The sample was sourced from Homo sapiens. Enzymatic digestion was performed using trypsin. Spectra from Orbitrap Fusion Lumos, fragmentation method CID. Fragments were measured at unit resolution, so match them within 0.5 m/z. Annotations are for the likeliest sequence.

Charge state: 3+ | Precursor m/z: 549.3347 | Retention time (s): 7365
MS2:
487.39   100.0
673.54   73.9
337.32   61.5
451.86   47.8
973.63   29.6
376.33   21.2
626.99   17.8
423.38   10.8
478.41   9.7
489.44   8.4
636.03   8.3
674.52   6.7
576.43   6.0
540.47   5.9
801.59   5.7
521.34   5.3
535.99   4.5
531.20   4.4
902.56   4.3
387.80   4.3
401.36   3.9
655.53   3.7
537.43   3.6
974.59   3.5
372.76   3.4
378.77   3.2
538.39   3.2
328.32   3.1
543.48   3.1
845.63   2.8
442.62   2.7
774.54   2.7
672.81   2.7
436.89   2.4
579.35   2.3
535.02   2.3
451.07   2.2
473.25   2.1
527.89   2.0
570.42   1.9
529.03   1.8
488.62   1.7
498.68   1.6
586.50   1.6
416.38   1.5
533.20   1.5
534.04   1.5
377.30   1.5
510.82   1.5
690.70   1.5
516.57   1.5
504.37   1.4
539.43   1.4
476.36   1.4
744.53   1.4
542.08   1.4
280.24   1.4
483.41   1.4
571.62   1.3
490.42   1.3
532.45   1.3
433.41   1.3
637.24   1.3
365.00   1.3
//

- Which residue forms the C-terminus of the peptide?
  That is lysine (K).

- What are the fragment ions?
  337.32 [y4++]; 376.33 [y1]; 377.30 [y1 13C]; 378.77 [b6-H2O++]; 387.80 [b6++]; 401.36 [y6++]; 423.38 [b7++]; 436.89 [y7++]; 451.86 [b8++]; 478.41 [b9-H2O++]; 487.39 [b3 or b9++]; 489.44 [y2]; 490.42 [y2 13C]; 535.99 [b10++]; 576.43 [y3]; 579.35 [b11++]; 626.99 [b12-H2O++]; 636.03 [b12++]; 655.53 [y4-H2O]; 673.54 [y4]; 674.52 [y4 13C]; 774.54 [b6]; 801.59 [y6]; 845.63 [b7]; 902.56 [b8]; 973.63 [b9]; 974.59 [b9 13C]

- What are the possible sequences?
  1) (+229.16)-SGLSSLAGAPSLK(+229.16), secure, 99%